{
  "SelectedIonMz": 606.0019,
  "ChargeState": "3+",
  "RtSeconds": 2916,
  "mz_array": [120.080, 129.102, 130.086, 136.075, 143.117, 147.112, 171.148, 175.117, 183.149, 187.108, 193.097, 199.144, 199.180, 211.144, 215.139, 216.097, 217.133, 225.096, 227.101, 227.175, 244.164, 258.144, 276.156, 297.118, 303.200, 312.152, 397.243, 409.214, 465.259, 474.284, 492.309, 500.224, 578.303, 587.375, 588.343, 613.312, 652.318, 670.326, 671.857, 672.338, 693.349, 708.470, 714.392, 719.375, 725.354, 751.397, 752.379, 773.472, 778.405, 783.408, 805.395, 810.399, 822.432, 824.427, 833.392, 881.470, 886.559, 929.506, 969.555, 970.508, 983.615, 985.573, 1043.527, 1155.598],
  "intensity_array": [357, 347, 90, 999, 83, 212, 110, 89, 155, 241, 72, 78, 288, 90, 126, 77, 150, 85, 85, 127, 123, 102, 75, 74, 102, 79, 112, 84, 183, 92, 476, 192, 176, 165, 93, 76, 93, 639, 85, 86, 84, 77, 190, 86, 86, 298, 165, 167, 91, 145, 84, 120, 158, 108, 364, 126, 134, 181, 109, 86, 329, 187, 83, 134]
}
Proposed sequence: HSQFIGYPIK(+58.01)LVVEK [medium, 75%] or another sequence or form [very low, 25%]
Observed mass: 1814.984 Da
Fragment matches: {"F immonium": 120.08, "y1-H2O+": 129.10, "y1-NH3+": 130.09, "Y immonium": 136.08, "y1+": 147.11, "int VV-CO": 171.15, "int PI-CO": 183.15, "int VV": 199.14, "int PI": 211.14, "int SQ": 216.10, "b2+": 225.10, "y2-H2O+": 258.14, "y2+": 276.16, "int PIK(+58.01)": 397.24, "y4+": 474.28, "y8++": 492.31, "b4+": 500.22, "y5+": 587.38, "b5+": 613.31, "b6-H2O+": 652.32, "b6+": 670.33, "b11++": 671.86, "y6+": 773.47, "a7+": 805.40, "b7+": 833.39, "y7+": 886.56, "y8+": 983.62, "b9+": 1043.53}

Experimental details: The origin of the sample is Caenorhabditis elegans. Conditions of this sample: material: embryos; treatment: heat stress (26 °C); extract: GFP-Trap immunoprecipitation. Proteins were subjected to digestion with trypsin. Instrument: Orbitrap Exploris 480 (fragmentation by HCD).